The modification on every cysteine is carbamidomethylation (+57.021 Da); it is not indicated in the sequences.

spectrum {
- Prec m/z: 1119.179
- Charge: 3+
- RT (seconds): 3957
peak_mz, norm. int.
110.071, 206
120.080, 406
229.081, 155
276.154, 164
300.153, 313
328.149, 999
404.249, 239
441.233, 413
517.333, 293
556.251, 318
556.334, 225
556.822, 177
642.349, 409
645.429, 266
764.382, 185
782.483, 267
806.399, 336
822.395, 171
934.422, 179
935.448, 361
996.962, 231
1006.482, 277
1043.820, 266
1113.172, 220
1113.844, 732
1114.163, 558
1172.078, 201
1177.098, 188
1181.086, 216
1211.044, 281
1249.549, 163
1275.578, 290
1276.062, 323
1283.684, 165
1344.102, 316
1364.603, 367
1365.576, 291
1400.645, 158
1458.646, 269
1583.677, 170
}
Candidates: {"[Acetyl]-ADVLDLHEAGGEDFAMDEDGDESIHKLKEK": "99%"}
PTMs: acetylation on the N-terminus | Calculated monoisotopic mass: 3354.5198 Da | Matched intensity: 66% | Protein: RNA-binding protein 8A (RBM8A, Q9Y5S9) | Location: 2-31
Assignments:
328.15: b3
441.23: b4
642.35: y11++
120.08: Imm-F
1364.60: b13
935.45: b8
806.40: b7
556.25: b5
1344.10: y24++
300.15: a3
517.33: y4
1275.58: y23++
1211.04: y22++
1006.48: b9
782.48: y6
645.43: y5
404.25: y3
556.33: y9++
1113.17: p-H2O+++
110.07: Imm-H
764.38: y13++
1283.68: y11
276.15: y2
1249.55: b12
1400.65: y25++
229.08: b2

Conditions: The sample analysed here came from Homo sapiens. The sample: extract: whole proteome; method: triplex SILAC (light/medium/heavy), basic reversed-phase fractionation, Q Exactive; silac mix: light lenalidomide 1 uM, medium lenalidomide 10 uM, heavy DMSO; fraction: 13. Protein digestion was performed with trypsin. Fragmentation = HCD.